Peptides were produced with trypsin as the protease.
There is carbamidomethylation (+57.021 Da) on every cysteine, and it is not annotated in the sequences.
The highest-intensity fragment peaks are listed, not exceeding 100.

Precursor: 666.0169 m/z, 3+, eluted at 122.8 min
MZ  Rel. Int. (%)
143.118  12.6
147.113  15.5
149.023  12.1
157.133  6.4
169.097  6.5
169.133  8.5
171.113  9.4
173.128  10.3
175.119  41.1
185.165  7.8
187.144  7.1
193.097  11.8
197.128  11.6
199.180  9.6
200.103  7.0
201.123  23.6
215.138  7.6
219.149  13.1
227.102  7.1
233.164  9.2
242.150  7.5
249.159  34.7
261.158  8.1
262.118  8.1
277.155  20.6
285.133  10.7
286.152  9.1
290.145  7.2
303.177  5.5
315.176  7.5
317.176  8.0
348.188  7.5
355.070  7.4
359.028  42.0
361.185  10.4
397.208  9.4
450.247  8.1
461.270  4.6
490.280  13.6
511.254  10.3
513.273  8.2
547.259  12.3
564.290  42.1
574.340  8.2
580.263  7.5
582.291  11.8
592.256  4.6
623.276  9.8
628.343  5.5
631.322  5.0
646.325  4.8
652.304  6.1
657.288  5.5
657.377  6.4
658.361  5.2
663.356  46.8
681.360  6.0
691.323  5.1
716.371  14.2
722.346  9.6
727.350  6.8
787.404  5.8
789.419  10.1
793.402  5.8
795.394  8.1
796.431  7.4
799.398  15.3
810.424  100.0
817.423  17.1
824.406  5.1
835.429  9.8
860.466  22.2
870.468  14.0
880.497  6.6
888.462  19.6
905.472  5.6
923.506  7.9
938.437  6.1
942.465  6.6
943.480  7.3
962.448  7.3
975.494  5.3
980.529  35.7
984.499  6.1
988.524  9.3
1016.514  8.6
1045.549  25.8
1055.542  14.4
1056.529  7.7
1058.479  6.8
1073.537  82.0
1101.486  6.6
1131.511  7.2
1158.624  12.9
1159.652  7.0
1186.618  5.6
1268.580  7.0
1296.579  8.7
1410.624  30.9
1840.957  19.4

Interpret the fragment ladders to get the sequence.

Precursor m/z 666.0169 at 3+ works out to 1995.029 Da neutral mass.

y series | from C-terminus | start H2O + H+ (19.018):
y1 175.119: +156.101 = R
y2 303.177: +128.058 = Q
y3 450.247: +147.070 = F
y4 564.290: +114.043 = N
y5 663.356: +99.066 = V
y6 810.424: +147.068 = F
y7 923.506: +113.082 = L/I
y8 980.529: +57.023 = G
Step from the last y ion to MH+: 1015.51 = an unassigned stretch

b-ion ladder, read starting at the N-terminus, from a single proton (1.007):
b ion 490.280: +489.273 = an unassigned stretch
b ion 716.371: +226.091 = possibly E + P
b ion 817.423: +101.052 = T
b ion 888.462: +71.039 = A
b ion 1016.514: +128.052 = Q
b ion 1073.537: +57.023 = G
b ion 1186.618: +113.081 = L/I

What the steps support is <489.273><226.091>TAQGLFVNFQR; they leave the rest open. L = Leu or Ile.

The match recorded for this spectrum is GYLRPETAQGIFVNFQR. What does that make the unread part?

489.273 = GYLR (calculated 489.270)
226.091 = PE (calculated 226.095)
The peptide's calculated mass is 1995.033 Da.

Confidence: 0.99
Assignments:
175.12  y1
303.18  y2
450.25  y3
564.29  y4
663.36  y5
810.42  y6
923.51  y7
980.53  y8
490.28  b4
716.37  b6
817.42  b7
888.46  b8
1016.51  b9
1073.54  b10
1186.62  b11
286.15  y2-NH3
547.26  y4-NH3
646.33  y5-NH3
793.40  y6-NH3
193.10  a2
789.42  a7
860.47  a8
988.52  a9
1158.62  a11
143.12  internal GI-CO
171.11  internal GI
200.10  internal AQ
227.10  internal PE
233.16  internal IF-CO
249.16  internal YL-CO
261.16  internal IF
262.12  internal NF
277.16  internal YL
361.19  internal FVN